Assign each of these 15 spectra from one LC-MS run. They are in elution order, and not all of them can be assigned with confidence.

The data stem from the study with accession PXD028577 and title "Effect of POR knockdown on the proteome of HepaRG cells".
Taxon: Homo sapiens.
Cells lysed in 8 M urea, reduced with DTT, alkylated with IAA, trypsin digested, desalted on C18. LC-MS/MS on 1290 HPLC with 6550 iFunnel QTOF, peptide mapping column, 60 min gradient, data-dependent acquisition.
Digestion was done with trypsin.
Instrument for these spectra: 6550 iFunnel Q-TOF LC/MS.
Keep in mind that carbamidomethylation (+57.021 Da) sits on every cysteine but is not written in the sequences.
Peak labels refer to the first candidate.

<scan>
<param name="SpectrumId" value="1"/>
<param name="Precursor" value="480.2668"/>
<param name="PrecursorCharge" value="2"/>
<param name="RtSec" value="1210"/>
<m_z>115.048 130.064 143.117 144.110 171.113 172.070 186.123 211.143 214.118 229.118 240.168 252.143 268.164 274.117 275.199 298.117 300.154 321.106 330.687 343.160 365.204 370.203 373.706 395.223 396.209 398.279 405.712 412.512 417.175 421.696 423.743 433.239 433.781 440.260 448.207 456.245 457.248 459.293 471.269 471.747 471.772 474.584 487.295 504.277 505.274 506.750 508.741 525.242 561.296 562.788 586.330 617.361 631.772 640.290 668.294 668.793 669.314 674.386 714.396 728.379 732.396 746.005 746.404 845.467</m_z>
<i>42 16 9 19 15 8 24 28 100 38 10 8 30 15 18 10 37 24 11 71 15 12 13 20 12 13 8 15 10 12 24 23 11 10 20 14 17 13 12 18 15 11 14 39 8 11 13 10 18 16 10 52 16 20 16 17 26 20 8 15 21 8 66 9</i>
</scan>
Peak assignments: no assignments
Best candidate: unidentified

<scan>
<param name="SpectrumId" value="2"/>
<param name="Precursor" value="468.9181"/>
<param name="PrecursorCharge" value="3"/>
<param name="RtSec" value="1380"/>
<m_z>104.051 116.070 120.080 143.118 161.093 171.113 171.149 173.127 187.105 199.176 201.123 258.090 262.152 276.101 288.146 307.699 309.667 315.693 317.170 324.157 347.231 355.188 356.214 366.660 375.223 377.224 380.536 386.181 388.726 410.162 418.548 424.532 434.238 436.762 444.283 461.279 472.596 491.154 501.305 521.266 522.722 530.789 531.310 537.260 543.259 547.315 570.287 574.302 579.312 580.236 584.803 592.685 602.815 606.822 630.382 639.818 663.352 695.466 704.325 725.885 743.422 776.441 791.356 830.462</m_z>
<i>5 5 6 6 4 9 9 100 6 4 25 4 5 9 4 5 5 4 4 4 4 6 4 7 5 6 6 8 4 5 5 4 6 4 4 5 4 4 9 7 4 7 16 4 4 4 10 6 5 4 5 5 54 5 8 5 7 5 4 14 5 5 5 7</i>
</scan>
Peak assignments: [(501.305, "y4"), (307.699, "y5^2 +I"), (743.422, "y6 +E"), (830.462, "y7 +S"), (530.789, "y9^2 +MV"), (574.302, "y10^2 +S"), (602.815, "y11^2 +G"), (201.123, "b2 +SL"), (791.356, "b8"), (173.127, "a2"), (143.118, "int LG-CO"), (171.113, "int LG"), (258.090, "int GSM-H2O"), (276.101, "int GSM"), (104.051, "immonium M")]
Best candidate: SLGSMVSEIPEKK (99%)
Share of listed intensity explained: 49%; Bond coverage: 7 of 12; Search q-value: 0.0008

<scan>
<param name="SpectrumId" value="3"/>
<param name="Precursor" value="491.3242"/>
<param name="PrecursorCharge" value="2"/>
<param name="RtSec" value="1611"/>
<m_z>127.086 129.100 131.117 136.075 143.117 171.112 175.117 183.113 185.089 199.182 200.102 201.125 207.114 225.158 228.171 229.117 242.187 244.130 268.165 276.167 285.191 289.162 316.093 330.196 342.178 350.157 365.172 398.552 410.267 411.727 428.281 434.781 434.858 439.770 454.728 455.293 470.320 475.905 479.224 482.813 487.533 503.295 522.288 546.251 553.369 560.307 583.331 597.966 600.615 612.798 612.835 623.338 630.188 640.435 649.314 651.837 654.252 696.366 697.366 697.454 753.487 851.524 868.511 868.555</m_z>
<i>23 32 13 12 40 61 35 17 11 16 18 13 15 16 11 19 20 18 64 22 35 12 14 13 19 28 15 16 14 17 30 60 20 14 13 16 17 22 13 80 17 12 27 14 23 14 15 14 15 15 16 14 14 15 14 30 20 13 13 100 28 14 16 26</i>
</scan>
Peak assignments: [(428.281, "y4"), (640.435, "y6 +IV"), (697.454, "y7 +G"), (868.555, "y8 +K[+43.0058]"), (434.781, "y8^2"), (285.191, "b2 +LK[+43.0058]"), (455.293, "b4 +GI"), (129.100, "y1-H2O"), (201.125, "y2-NH3"), (851.524, "y8-NH3"), (268.165, "b2-NH3"), (482.813, "precursor-NH3^2")]
Best candidate: LK[+43.0058]GIVPLAK (90%)
Share of listed intensity explained: 34%; Bond coverage: 5 of 8; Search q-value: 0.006; From protein: Protein disulfide-isomerase A3 (PDIA3, P30101)

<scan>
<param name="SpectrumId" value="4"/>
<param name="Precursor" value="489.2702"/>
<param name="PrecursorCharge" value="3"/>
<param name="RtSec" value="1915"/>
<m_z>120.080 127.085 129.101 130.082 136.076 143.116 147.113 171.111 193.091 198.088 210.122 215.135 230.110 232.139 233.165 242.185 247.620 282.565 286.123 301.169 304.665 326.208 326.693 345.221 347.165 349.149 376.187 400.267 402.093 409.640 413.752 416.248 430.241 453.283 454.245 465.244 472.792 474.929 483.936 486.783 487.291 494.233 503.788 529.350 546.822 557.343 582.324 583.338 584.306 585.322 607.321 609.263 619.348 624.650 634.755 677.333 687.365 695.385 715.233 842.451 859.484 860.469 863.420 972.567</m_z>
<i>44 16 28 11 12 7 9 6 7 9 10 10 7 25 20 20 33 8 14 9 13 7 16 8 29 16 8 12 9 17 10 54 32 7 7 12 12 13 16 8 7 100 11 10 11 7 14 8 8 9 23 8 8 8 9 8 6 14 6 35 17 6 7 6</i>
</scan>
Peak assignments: [(232.139, "y2 +GR"), (347.165, "y3 +D"), (494.233, "y4 +F"), (247.620, "y4^2"), (607.321, "y5 +I"), (582.324, "y10^2"), (859.484, "b7"), (430.241, "b7^2"), (972.567, "b8 +I"), (486.783, "b8^2"), (286.123, "b2-NH3"), (695.385, "b6-NH3"), (842.451, "b7-NH3"), (242.185, "int LK"), (376.187, "int IFD"), (120.080, "immonium F")]
Best candidate: K[+43.0058]MLKPAFIFDGR (25%); KMLK[+43.0058]PAFIFDGR (10%)
Localization is not certain.

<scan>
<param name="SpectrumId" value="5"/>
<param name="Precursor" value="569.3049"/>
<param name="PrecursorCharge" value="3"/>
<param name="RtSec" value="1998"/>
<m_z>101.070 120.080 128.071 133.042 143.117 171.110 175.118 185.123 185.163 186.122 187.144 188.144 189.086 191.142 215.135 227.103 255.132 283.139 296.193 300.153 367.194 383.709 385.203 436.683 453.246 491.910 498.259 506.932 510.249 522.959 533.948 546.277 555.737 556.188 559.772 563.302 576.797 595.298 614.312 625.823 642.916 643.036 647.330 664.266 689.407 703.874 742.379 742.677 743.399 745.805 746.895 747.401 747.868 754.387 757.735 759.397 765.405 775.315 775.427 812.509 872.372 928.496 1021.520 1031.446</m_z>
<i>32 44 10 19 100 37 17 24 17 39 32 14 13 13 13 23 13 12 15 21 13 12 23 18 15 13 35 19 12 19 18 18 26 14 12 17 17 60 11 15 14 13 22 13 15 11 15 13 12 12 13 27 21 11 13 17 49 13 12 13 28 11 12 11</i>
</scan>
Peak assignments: [(175.118, "y1 +R"), (595.298, "y4 +CFI"), (765.405, "y6 +GI"), (647.330, "y11^2"), (703.874, "y12^2 +L"), (171.110, "b2 +AV"), (300.153, "b3 +E"), (759.397, "y13-H2O^2"), (143.117, "a2"), (563.302, "precursor-H2O^3"), (385.203, "int ELAA"), (120.080, "immonium F"), (133.042, "immonium C(cam)")]
Best candidate: AVELAANTK[+43.0058]GICFIR (25%)

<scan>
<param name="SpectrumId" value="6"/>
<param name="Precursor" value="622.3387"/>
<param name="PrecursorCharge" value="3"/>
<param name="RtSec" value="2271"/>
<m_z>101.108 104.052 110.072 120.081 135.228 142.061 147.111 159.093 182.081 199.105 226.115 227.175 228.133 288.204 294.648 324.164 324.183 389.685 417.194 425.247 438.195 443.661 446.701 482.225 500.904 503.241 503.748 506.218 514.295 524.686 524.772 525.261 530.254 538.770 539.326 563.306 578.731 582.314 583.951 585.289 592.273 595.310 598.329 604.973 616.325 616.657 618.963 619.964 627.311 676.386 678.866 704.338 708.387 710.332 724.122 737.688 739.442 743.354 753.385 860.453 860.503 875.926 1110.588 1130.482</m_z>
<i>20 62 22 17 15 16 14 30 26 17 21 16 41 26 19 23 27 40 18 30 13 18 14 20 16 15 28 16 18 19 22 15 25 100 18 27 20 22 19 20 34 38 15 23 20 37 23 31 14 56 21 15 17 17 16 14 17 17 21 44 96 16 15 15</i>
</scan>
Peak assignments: [(147.111, "y1 +K"), (563.306, "y5"), (676.386, "y6 +L"), (860.503, "y8 +AL"), (226.115, "b2 +KN[-17.0265]"), (324.164, "b7^2"), (389.685, "b8^2 +M"), (446.701, "b9^2 +N"), (503.241, "b10^2 +I"), (538.770, "b11^2 +A"), (595.310, "b12^2 +L"), (860.453, "y17-NH3^2"), (438.195, "b9-NH3^2"), (530.254, "b11-NH3^2"), (101.108, "a1"), (616.325, "precursor-H2O^3"), (616.657, "precursor-NH3^3"), (227.175, "int LL"), (228.133, "int NI"), (417.194, "int SDLT"), (104.052, "immonium M"), (110.072, "immonium H")]
Best candidate: KN[-17.0265]GGLGHMNIALLSDLTK (45%)

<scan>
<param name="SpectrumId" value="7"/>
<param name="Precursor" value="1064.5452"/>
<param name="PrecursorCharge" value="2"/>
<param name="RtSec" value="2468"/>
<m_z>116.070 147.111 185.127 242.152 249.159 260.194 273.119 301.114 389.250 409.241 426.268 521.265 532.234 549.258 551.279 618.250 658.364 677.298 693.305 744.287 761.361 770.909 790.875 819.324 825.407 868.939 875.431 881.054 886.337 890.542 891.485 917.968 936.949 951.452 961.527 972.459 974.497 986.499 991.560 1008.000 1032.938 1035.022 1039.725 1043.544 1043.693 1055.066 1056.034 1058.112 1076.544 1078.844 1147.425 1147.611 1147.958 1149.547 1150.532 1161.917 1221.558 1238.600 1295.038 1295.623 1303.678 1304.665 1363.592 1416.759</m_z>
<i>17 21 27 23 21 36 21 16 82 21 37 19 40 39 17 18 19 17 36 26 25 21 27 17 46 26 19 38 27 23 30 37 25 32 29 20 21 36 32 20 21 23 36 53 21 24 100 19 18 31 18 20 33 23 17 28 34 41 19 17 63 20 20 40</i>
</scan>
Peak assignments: [(389.250, "y3 +TLR"), (961.527, "y8"), (1303.678, "y11 +NDL"), (1416.759, "y12 +L"), (1008.000, "y17^2"), (825.407, "b7"), (1238.600, "b11"), (1295.623, "b12 +G"), (532.234, "b5-NH3"), (1149.547, "b10-H2O"), (1150.532, "b10-NH3"), (249.159, "a2"), (1056.034, "precursor-NH3^2"), (273.119, "int SNA")]
Best candidate: LYSNAYLNDLAGCIK[+43.0058]TLR (35%)

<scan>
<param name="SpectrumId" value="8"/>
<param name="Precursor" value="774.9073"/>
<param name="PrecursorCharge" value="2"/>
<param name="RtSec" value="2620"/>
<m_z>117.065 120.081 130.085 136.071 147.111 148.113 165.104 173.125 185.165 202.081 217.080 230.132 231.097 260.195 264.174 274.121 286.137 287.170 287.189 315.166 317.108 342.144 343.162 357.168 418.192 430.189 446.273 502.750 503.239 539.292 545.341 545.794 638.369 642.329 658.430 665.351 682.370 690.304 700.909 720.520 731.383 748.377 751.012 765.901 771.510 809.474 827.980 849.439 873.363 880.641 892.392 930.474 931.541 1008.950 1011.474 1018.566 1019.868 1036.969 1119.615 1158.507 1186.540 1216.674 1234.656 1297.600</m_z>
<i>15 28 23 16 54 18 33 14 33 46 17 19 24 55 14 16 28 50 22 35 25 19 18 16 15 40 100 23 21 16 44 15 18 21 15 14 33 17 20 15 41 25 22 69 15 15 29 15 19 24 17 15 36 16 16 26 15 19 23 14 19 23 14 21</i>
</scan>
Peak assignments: [(147.111, "y1 +K"), (260.195, "y2 +L"), (446.273, "y3 +W"), (545.341, "y4 +V"), (658.430, "y5 +L"), (771.510, "y6 +I"), (931.541, "y7 +C"), (1018.566, "y8 +S"), (1119.615, "y9 +T"), (1234.656, "y10 +D"), (731.383, "y13^2 +GGL"), (202.081, "b3 +SGG"), (315.166, "b4 +L"), (430.189, "b5 +D"), (130.085, "y1-NH3"), (665.351, "y11-H2O^2"), (873.363, "b9-H2O"), (117.065, "a2"), (287.170, "a4"), (765.901, "precursor-H2O^2"), (217.080, "int DT"), (274.121, "int CI"), (286.137, "int GLD")]
Best candidate: SGGLDTSCILVWLK (99%)
Share of listed intensity explained: 49%; Bond coverage: 12 of 13; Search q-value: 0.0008; From protein: Argininosuccinate synthase (ASS1, P00966)

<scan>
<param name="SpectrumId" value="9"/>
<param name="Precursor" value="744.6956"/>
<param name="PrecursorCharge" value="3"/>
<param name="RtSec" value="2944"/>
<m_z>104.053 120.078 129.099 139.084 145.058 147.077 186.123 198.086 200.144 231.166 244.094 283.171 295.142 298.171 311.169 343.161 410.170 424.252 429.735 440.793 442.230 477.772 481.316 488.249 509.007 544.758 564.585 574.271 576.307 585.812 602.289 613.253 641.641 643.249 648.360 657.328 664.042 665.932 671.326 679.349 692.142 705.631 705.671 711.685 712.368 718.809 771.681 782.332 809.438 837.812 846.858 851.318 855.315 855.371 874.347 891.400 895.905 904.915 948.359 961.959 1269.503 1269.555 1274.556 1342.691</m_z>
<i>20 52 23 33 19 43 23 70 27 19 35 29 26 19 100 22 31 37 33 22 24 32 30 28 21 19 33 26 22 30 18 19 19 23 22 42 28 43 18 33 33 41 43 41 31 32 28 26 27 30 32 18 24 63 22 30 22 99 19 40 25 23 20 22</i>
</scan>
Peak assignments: [(574.271, "y4"), (855.371, "y14^2"), (904.915, "y15^2 +V"), (198.086, "b2 +[+43.0058]-GP"), (311.169, "b3 +L"), (424.252, "b4 +L"), (782.332, "y13-H2O^2"), (846.858, "y14-NH3^2"), (895.905, "y15-H2O^2"), (283.171, "a3"), (343.161, "int VQD"), (104.053, "immonium M"), (120.078, "immonium F")]
Best candidate: [+43.0058]-GPLLVQDVVFTDEMAHFDR (35%)

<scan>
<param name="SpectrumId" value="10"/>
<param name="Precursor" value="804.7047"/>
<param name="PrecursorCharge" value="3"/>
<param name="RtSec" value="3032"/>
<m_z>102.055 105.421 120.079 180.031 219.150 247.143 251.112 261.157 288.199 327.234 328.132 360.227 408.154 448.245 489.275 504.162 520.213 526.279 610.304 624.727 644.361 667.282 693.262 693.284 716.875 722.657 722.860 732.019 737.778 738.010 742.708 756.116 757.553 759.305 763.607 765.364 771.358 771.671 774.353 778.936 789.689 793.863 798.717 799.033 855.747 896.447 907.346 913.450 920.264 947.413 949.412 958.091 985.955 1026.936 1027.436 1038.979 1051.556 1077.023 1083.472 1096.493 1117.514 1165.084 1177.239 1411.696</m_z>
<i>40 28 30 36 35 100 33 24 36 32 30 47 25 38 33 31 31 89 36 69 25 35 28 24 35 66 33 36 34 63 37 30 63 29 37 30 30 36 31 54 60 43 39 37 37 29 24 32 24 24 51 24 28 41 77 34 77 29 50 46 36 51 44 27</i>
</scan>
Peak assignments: [(288.199, "y2 +IR"), (1051.556, "y8"), (526.279, "y8^2"), (722.860, "y11^2 +E[+37.9559]LI"), (1026.936, "y16^2"), (1083.472, "y17^2 +I"), (722.657, "y17^3"), (247.143, "b2 +VF"), (360.227, "b3 +I"), (771.358, "y12-H2O^2"), (219.150, "a2"), (799.033, "precursor-NH3^3"), (102.055, "immonium E"), (120.079, "immonium F"), (1027.436, "y16^2+i")]
Best candidate: VFIMDSCDELIPEYLNFIR plus a potassium ion in place of a proton (+37.956 Da), site not determined (40%)

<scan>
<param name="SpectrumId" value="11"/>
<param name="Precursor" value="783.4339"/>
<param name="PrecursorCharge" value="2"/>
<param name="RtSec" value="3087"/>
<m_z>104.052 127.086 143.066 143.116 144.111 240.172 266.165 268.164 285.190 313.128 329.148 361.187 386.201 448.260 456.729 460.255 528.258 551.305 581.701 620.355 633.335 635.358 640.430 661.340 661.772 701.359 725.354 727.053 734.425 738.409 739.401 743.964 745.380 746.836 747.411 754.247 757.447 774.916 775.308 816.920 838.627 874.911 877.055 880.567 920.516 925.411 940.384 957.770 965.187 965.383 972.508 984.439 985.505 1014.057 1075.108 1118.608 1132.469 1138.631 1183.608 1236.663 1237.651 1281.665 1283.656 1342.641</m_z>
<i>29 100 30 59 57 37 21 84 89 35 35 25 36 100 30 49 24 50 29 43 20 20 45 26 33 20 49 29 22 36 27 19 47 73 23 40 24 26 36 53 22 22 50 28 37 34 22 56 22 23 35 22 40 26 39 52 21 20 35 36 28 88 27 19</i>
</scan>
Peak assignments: no assignments
Best candidate: no reliable match

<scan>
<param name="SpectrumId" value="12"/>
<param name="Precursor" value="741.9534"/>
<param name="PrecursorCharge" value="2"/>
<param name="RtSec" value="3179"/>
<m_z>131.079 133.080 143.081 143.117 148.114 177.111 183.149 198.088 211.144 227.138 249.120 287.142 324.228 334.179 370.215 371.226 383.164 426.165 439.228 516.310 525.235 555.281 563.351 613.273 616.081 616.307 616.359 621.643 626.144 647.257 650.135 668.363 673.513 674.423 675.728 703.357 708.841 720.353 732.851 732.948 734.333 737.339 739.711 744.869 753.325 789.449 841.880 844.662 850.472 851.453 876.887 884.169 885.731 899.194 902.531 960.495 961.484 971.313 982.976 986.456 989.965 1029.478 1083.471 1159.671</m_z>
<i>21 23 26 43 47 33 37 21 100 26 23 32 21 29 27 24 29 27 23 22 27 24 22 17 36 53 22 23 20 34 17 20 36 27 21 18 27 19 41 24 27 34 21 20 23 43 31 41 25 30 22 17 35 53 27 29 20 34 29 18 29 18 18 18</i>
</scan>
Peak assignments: [(674.423, "y6"), (789.449, "y7 +D"), (902.531, "y8 +I"), (1159.671, "y11 +GTV"), (211.144, "b2 +PL"), (324.228, "b3 +L"), (563.351, "b6-H2O"), (183.149, "a2"), (732.948, "precursor-H2O^2")]
Best candidate: PLLGTVIDGMLLLK (65%)

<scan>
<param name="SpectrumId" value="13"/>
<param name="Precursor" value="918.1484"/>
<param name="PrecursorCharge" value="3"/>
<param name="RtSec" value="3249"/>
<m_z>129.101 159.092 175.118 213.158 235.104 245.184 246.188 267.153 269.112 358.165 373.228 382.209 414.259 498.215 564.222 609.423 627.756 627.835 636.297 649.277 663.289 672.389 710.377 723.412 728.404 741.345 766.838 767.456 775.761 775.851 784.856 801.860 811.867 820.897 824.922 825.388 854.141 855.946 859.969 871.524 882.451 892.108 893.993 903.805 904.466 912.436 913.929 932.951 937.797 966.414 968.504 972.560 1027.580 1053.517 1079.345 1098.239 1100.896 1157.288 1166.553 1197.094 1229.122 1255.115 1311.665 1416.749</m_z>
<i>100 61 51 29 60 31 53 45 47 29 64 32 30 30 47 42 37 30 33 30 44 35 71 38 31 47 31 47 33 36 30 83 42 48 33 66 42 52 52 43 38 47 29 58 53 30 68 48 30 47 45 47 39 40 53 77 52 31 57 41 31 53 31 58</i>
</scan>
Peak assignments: [(245.184, "y2 +LL"), (871.524, "y8"), (972.560, "y9 +T"), (235.104, "b2 +YA"), (564.222, "b5 +VDD"), (663.289, "b6 +V"), (767.456, "y7-NH3")]
Best candidate: YAVDDVQYVDEIASVLTSQKPSVLL (90%)
Share of listed intensity explained: 11%; Bond coverage: 6 of 24; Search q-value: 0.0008; From protein: Xaa-Pro dipeptidase (PEPD, P12955)

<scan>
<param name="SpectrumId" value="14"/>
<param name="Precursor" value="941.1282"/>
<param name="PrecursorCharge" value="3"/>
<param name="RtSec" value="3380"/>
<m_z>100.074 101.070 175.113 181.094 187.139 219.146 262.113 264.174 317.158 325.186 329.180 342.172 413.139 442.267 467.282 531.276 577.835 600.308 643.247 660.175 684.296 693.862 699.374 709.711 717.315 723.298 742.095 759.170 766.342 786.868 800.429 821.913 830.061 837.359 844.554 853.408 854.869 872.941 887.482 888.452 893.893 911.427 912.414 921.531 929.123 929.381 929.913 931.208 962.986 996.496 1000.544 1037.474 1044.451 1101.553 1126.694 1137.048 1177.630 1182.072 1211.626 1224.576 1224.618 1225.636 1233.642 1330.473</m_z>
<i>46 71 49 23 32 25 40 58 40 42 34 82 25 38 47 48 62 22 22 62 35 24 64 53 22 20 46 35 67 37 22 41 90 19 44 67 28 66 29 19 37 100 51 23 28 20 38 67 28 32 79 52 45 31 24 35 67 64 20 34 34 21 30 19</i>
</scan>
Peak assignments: [(600.308, "y5"), (699.374, "y6 +V"), (800.429, "y7 +T"), (1000.544, "y9 +IS"), (962.986, "y17^2"), (1101.553, "y19^2 +NY"), (1137.048, "y20^2 +A"), (717.315, "b7-NH3"), (219.146, "a2"), (101.070, "immonium Q")]
Best candidate: VFQSSANYAENFIQSIISTVEPAQR and a sodium ion in place of a proton (+21.982 Da), position not fixed by the fragments (40%)

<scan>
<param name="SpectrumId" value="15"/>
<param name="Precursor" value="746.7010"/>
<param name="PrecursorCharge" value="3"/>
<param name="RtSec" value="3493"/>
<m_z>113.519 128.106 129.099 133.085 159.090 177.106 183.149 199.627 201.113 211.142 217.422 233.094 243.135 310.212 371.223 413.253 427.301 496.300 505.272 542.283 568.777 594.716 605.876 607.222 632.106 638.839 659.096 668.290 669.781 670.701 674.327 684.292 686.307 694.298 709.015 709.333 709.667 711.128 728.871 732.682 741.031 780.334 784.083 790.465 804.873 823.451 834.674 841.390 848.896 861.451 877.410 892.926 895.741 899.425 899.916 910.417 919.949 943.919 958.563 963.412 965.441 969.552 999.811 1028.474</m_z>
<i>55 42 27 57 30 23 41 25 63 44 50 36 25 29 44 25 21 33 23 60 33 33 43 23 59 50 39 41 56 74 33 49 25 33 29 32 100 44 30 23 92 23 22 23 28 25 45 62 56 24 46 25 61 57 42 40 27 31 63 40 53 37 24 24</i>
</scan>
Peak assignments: no assignments
Best candidate: no peptide assigned